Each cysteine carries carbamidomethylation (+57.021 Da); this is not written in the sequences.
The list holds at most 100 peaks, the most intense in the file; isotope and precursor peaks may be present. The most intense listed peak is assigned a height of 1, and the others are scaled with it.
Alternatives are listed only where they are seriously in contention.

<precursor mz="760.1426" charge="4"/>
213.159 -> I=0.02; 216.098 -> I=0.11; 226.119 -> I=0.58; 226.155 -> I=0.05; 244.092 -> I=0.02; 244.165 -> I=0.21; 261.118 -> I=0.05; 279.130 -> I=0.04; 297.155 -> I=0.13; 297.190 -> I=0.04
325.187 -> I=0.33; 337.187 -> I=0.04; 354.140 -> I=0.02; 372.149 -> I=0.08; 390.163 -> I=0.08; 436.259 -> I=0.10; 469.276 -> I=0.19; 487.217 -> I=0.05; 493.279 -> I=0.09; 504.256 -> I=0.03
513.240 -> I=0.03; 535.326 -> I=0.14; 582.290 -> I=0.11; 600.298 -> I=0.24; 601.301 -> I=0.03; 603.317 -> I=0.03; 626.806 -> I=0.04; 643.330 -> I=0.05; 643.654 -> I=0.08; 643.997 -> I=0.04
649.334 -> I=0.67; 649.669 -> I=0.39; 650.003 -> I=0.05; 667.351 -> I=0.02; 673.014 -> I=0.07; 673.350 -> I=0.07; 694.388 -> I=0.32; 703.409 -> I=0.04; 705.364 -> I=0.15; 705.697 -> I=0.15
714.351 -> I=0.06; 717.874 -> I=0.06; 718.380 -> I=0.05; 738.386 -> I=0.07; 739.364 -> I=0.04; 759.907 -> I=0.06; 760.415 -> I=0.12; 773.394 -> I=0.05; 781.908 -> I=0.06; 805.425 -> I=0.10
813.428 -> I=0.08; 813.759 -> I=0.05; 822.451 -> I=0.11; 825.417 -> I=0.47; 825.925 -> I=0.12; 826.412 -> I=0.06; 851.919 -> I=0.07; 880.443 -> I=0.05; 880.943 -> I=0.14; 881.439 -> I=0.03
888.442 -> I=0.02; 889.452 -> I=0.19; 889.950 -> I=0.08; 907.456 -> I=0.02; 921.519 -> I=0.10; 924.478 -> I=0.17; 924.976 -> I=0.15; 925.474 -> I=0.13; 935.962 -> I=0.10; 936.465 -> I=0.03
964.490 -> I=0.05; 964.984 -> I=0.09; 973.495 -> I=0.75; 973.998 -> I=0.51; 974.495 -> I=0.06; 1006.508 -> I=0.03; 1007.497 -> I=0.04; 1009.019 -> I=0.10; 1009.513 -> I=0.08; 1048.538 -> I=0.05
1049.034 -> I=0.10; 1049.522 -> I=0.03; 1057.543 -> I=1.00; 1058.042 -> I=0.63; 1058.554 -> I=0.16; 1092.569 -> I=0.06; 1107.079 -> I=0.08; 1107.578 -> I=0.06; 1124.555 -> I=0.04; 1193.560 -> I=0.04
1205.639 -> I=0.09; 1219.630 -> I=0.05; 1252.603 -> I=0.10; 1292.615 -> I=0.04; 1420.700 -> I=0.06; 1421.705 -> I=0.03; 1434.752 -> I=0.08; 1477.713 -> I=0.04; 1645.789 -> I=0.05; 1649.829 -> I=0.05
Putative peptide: SSSQPLPQVPAPAQSQTQFHVQPQPQPK
Probability correct: 99%
Calculated mass: 3036.5417 Da; Precursor mass error: -0.1 ppm; Bond coverage: 18 of 27; Species: Homo sapiens; Precursor neutral mass: 3036.541 Da; Order taken from the database: S1-Q4, P7-Q8, P12-A13, F19-H20, P23-Q24, P25-Q26, P27-K28
Peak identities:
y2	244.165
y4	469.276
y6	694.388
y7	822.451
y8	921.519
y10	1205.639
y10 2+	603.317
y11 2+	667.351
y12	1434.752
y12 2+	717.874
y13 2+	781.908
y14	1649.829
y15 2+	889.452
y17 2+	973.495
y17 3+	649.334
y18 2+	1009.019
y18 3+	673.014
y19 2+	1057.543
y19 3+	705.364
y20 2+	1107.079
y20 3+	738.386
y22 2+	1219.630
y22 3+	813.428
b4	390.163
b5	487.217
b6	600.298
b8	825.417
b9	924.478
b11	1092.569
y2-H2O	226.155
y7-NH3	805.425
y13-NH3 2+	773.394
y15-H2O 2+	880.443
y15-NH3 2+	880.943
y17-H2O 2+	964.490
y17-NH3 2+	964.984
y19-H2O 2+	1048.538
y19-NH3 2+	1049.034
b3-H2O	244.092
b4-H2O	372.149
b6-H2O	582.290
b9-NH3	907.456
internal SQ	216.098
internal QP	226.119
internal PAQ	297.155
internal PQV	325.187
internal PAPA	337.187
internal QPLP	436.259
internal PQVPA	493.279
internal PLPQV	535.326
b6 isotope	601.301
y17 3+ isotope	649.669
y17 3+ 2nd isotope	650.003
y18 3+ isotope	673.350
y19 3+ isotope	705.697
y12 2+ isotope	718.380
y22 3+ isotope	813.759
y15-NH3 2+ isotope	881.439
y15 2+ isotope	889.950
b9 isotope	925.474
y17 2+ isotope	973.998
y17 2+ 2nd isotope	974.495
y18 2+ isotope	1009.513
y19 2+ isotope	1058.042
y20 2+ isotope	1107.578

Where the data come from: Taxonomy: Homo sapiens. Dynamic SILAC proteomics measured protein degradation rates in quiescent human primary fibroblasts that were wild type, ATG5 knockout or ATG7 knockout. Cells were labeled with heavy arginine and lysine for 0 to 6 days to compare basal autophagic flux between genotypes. The data were collected using HCD fragmentation.